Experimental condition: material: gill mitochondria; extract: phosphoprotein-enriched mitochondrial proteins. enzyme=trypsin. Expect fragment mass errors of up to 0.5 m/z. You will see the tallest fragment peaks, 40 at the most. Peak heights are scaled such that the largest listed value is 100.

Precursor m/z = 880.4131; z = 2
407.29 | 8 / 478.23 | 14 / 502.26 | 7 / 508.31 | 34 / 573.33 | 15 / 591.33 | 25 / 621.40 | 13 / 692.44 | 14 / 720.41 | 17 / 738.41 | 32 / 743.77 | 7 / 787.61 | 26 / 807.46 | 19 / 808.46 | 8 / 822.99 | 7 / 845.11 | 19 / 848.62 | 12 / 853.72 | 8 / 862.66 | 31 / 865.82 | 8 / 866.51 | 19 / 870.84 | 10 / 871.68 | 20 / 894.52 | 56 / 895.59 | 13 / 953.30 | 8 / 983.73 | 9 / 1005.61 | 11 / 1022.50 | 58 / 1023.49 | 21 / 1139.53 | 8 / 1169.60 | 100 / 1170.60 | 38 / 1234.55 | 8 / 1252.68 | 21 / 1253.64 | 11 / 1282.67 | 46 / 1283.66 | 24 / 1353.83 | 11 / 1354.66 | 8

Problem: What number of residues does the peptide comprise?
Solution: It has 16 residues.

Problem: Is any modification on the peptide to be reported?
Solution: No modification to report.

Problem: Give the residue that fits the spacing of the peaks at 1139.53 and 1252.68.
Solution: gap=113.15; residue=leucine or isoleucine (L/I); residue mass=113.08

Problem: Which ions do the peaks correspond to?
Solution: y3 +MEK at 407.29, y4 +T at 508.31, y5 +L at 621.40, y6 +A at 692.44, y7 +D at 807.46, y8 +S at 894.52, y9 +Q at 1022.50, y10 +F at 1169.60, y11 +L at 1282.67, y14²⁺ +SGF at 787.61, y15²⁺ +A at 822.99, b5 at 478.23, b6 +L at 591.33, b7 +F at 738.41, b8 +Q at 866.51, b11 +SDA at 1139.53, b12 +L at 1252.68, b13 +T at 1353.83, y9-NH3 at 1005.61, b6-H2O at 573.33, b7-H2O at 720.41, b12-H2O at 1234.55, precursor-H2O²⁺ at 871.68, y7+i at 808.46, y8+i at 895.59, y9+i at 1023.49, y10+i at 1170.60, b12+i at 1253.64, y11+i at 1283.66, b13+i at 1354.66

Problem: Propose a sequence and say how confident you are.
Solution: {"DASGFLFQSDALTMEK": 0.99}